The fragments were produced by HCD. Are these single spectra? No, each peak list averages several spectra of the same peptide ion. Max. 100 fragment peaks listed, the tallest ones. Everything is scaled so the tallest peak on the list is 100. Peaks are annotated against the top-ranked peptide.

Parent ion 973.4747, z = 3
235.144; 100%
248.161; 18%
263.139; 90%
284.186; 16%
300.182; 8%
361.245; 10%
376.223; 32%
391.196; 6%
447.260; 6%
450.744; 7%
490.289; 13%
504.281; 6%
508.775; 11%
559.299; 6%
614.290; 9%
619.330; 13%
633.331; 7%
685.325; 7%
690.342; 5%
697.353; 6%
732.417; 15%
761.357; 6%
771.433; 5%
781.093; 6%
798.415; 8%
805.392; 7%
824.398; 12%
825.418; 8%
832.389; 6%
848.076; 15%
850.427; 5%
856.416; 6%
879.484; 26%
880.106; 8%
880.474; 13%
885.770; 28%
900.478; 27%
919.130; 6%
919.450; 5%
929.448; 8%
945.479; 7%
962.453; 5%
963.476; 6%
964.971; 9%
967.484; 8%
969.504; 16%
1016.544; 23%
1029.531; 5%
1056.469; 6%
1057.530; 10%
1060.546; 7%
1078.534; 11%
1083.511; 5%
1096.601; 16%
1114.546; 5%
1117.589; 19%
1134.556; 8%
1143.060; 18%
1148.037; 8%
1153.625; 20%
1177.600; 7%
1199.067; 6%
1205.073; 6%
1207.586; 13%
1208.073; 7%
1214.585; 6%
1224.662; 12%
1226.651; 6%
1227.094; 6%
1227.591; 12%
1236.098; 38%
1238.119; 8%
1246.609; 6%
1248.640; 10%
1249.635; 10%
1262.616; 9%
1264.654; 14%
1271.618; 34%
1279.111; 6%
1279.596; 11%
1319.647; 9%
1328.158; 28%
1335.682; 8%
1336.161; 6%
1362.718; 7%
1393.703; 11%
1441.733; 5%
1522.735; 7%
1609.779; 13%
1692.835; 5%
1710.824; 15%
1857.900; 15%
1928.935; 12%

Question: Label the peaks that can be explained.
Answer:
248.161	y(2)
361.245	y(3)
490.289	y(4)
619.330	y(5)
732.417	y(6)
879.484	y(7)
1016.544	y(8)
508.775	y(8)++
1117.589	y(9)
559.299	y(9)++
1264.654	y(10)
1393.703	y(11)
697.353	y(11)++
1522.735	y(12)
1609.779	y(13)
805.392	y(13)++
1710.824	y(14)
1857.900	y(15)
929.448	y(15)++
1928.935	y(16)
964.971	y(16)++
1208.073	y(20)++
919.130	y(24)+++
263.139	b(2)
376.223	b(3)
447.260	b(4)
504.281	b(5)
633.331	b(6)
690.342	b(7)
1279.596	b(22)++
1134.556	y(19)-H2O++
1199.067	y(20)-H2O++
1319.647	y(23)-H2O++
235.144	a(2)
880.474	y(7) iso1
919.450	y(24)+++ iso1

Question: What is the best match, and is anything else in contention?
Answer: YVLAGEGNK(+58.01)AFTSEEFTHFLEELTK
Reliability: high, 99%
Next best: none found